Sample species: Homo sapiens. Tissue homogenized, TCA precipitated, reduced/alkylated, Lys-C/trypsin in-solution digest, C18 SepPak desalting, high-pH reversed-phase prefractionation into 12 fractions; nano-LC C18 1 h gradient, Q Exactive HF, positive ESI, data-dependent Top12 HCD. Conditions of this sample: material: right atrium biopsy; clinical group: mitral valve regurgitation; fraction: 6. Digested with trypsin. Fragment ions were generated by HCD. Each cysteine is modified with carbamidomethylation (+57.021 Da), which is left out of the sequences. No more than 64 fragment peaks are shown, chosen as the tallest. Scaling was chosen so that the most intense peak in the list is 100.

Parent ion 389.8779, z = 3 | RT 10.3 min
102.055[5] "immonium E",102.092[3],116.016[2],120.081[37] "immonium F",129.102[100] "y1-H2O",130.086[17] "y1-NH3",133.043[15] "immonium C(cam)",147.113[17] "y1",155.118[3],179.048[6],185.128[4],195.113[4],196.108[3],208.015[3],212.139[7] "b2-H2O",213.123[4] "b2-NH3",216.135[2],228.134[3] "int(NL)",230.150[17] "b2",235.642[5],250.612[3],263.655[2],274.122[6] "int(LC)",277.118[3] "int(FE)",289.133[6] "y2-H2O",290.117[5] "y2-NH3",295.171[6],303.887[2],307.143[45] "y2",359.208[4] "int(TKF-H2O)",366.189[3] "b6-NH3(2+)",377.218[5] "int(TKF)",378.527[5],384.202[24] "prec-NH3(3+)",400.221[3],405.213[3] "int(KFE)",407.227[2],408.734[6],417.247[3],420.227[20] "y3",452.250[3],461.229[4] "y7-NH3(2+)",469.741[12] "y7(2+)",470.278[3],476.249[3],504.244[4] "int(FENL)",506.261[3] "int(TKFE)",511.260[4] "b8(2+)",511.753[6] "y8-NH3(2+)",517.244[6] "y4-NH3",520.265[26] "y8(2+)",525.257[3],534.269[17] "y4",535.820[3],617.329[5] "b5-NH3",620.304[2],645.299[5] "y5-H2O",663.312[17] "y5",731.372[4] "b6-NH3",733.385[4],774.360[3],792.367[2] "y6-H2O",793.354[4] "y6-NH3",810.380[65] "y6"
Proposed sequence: KTKFENLCK
ID confidence: 0.99
Modifications: only the fixed ones
Calculated monoisotopic mass: 1166.6118 Da
Bond coverage: 8 of 8